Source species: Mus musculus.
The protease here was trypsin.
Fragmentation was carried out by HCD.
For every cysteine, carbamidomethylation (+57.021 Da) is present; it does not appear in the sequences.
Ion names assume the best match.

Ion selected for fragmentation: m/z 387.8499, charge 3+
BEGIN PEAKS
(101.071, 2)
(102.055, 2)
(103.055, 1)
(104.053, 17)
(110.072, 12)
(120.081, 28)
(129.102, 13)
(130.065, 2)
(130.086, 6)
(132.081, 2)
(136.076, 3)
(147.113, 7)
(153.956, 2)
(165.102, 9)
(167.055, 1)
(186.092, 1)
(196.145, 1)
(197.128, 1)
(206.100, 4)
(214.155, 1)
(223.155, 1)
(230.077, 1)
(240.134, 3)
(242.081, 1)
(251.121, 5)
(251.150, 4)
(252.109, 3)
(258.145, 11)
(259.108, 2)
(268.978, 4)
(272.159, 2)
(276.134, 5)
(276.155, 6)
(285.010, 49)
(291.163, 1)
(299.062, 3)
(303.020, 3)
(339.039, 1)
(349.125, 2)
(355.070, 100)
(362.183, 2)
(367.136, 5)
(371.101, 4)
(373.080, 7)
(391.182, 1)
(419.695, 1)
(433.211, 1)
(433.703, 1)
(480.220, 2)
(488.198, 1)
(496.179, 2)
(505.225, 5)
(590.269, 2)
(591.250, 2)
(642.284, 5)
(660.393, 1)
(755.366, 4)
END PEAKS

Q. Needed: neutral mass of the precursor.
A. Neutral mass = 3 × (m/z − 1.00728) = 1160.528 Da.

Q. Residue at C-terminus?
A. K = lysine.

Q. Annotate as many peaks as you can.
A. 147.113 (y1 +K); 276.155 (y2 +E); 391.182 (y3 +D); 505.225 (y4 +N); 642.284 (y5 +H); 755.366 (y6 +L); 129.102 (y1-18); 130.086 (y1-17); 258.145 (y2-18); 488.198 (y4-17); 433.211 (y7-18^2); 433.703 (y7-17^2); 251.121 (a2); 367.136 (HND internal); 480.220 (LHND internal); 496.179 (HNDE internal); 101.071 (imm. Q); 102.055 (imm. E); 104.053 (imm. M); 110.072 (imm. H); 120.081 (imm. F)

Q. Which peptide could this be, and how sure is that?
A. MFQLHNDEK - secure

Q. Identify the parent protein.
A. Acyl-coenzyme A thioesterase 9, mitochondrial (Acot9, Q9R0X4), residues 184 to 192.

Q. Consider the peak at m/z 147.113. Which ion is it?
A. m/z 147.113, ion y1, the last residue (K), charge 1+.